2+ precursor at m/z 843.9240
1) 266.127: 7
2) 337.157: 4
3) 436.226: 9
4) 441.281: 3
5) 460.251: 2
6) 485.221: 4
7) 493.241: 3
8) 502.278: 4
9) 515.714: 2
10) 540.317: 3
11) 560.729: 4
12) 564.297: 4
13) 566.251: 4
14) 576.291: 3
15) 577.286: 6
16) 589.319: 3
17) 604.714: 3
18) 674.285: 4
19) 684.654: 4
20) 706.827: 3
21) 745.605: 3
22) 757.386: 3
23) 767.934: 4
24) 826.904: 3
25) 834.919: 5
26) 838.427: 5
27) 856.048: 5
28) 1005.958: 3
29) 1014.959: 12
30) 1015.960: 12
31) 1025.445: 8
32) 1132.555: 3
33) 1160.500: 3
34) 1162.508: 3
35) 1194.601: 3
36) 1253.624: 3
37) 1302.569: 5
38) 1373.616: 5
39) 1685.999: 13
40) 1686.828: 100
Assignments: 266.127 b2, 337.157 b3, 436.226 b4, 576.291 y4, 589.319 b6-NH3, 674.285 y5-NH3, 834.919 prec-H2O(2+), 1194.601 y9
ID: HQAVGLNYIDTYHR
P(correct): 0.90
Molecular formula: C75H111N23O22; Calculated monoisotopic mass: 1685.8274 Da; Backbone bonds with an ion: 5 of 13; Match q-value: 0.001; Taxon: Caulobacter vibrioides

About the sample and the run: organism=Caulobacter vibrioides NA1000. Sample conditions: strain: NA1000; medium: PYE. Enzyme used for proteolysis: trypsin. MS used: timsTOF Pro.